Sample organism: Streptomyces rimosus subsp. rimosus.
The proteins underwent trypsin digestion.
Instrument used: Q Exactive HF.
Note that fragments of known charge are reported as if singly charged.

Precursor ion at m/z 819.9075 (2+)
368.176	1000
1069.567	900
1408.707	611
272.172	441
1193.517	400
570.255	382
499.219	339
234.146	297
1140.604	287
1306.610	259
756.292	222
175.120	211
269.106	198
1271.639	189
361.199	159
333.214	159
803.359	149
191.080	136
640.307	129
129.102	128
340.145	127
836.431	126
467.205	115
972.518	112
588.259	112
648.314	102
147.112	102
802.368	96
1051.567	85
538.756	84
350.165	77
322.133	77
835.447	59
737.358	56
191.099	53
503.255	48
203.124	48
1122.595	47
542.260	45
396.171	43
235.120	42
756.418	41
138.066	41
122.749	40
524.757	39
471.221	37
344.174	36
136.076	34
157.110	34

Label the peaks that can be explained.
147.112 is y(1), 234.146 is y(2), 333.214 is y(3), 835.447 is y(8), 972.518 is y(9), 1069.567 is y(10), 1140.604 is y(11), 1271.639 is y(12), 1408.707 is y(13), 368.176 is b(3), 499.219 is b(4), 570.255 is b(5), 1193.517 is b(11), 1306.610 is b(12), 129.102 is y(1)-H2O, 1051.567 is y(10)-H2O, 1122.595 is y(11)-H2O, 350.165 is b(3)-H2O, 588.259 is b(11)-H2O^2, 203.124 is a(2), 471.221 is a(4), 542.260 is a(5), 235.120 is internal PH, 269.106 is internal HM, 340.145 is internal HMA

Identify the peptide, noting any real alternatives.
MVHMAPHTSSNIVSK (prob. 99%)

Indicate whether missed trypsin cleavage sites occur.
Missed sites: 0.

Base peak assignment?
m/z 368.176 is labelled b(3), which refers to the first 3 residues (MVH), charge 1+.